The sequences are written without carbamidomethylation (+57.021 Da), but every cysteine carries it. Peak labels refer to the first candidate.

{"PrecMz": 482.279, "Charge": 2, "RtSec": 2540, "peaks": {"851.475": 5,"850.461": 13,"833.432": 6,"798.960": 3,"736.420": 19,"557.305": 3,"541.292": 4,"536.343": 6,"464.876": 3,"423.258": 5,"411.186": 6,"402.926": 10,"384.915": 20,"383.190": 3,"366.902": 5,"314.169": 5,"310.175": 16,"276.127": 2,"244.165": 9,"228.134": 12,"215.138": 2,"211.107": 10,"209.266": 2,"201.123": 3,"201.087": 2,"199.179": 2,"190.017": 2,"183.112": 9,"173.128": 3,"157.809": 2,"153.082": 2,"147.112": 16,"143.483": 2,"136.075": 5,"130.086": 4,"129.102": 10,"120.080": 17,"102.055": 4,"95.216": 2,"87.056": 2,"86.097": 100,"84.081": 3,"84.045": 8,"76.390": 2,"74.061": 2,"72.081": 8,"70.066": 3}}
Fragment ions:
84.05: imm. E-H2O
84.08: imm. K-NH3
86.10: imm. L/I
87.06: imm. N
102.06: imm. E
129.10: y1-H2O
130.09: y1-NH3
136.08: imm. Y
147.11: y1
201.09: int AE
211.11: b2-NH3
228.13: b2
310.18: y2
314.17: int AEI
411.19: b4-NH3
423.26: y3
536.34: y4
541.29: b5
736.42: y6
833.43: y7-NH3
850.46: y7
Candidates, best first: {"LNAEILYK": "99%"}
Mods: none; Chemical formula: C45H74N10O13; Theoretical neutral mass: 962.5437 Da; Matched intensity: 67%; Cleavages seen: 6 of 7; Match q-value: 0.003; Species: Paramecium tetraurelia; Order taken from the database: A3-E4

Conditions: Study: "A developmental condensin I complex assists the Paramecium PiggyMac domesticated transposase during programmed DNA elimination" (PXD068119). The sample was prepared from Paramecium tetraurelia. The proteins underwent trypsin digestion. Acquired on timsTOF Pro 2.